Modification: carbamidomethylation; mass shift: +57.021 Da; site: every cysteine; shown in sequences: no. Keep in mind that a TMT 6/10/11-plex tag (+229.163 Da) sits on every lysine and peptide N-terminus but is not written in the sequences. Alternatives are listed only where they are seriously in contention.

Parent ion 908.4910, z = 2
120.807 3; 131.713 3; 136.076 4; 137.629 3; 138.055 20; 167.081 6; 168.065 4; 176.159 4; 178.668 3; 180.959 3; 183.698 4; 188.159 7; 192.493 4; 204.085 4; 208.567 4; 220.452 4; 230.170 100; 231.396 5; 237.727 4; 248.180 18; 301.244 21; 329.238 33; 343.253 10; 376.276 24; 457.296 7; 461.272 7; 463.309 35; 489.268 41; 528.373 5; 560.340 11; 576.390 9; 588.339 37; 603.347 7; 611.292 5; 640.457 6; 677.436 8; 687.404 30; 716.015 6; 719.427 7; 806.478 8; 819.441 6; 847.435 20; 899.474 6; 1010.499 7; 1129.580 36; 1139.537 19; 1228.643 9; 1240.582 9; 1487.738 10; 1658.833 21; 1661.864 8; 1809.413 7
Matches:
1. VCVVCYETISK - 99%
PTMs: only the fixed ones
Monoisotopic mass: 1814.9676 Da
Error: -0.1 ppm
Bond coverage: 10 of 10
Organism: Homo sapiens
Order taken from the database: none
Peak labels:
120.807 3 <unassigned>; 131.713 3 <unassigned>; 136.076 4 <Imm-Y>; 137.629 3 <unassigned>; 138.055 20 <unassigned>; 167.081 6 <unassigned>; 168.065 4 <unassigned>; 176.159 4 <unassigned>; 178.668 3 <unassigned>; 180.959 3 <unassigned>; 183.698 4 <unassigned>; 188.159 7 <unassigned>; 192.493 4 <unassigned>; 204.085 4 <unassigned>; 208.567 4 <unassigned>; 220.452 4 <unassigned>; 230.170 100 <cleaved tag>; 231.396 5 <unassigned>; 237.727 4 <unassigned>; 248.180 18 <unassigned>; 301.244 21 <a(1)+>; 329.238 33 <b(1)+>; 343.253 10 <unassigned>; 376.276 24 <y(1)+>; 457.296 7 <unassigned>; 461.272 7 <a(2)+>; 463.309 35 <y(2)+>; 489.268 41 <b(2)+>; 528.373 5 <unassigned>; 560.340 11 <a(3)+>; 576.390 9 <y(3)+>; 588.339 37 <b(3)+>; 603.347 7 <unassigned>; 611.292 5 <unassigned>; 640.457 6 <unassigned>; 677.436 8 <y(4)+>; 687.404 30 <b(4)+>; 716.015 6 <unassigned>; 719.427 7 <unassigned>; 806.478 8 <y(5)+>; 819.441 6 <a(5)+>; 847.435 20 <b(5)+>; 899.474 6 <p-H2O++>; 1010.499 7 <b(6)+>; 1129.580 36 <y(7)+>; 1139.537 19 <b(7)+>; 1228.643 9 <y(8)+>; 1240.582 9 <b(8)+>; 1487.738 10 <y(10)+>; 1658.833 21 <unassigned>; 1661.864 8 <unassigned>; 1809.413 7 <unassigned>

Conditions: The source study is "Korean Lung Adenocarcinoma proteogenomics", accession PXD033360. The sample was obtained from Homo sapiens. The sample: material: lung tissue; clinical group: never-smoker lung adenocarcinoma without EGFR or ALK alteration; extract: tryptic peptides, high-pH reversed-phase fraction, global proteome; fraction: 8. Proteolysis was carried out with trypsin. Instrument: Q Exactive (fragmentation by HCD).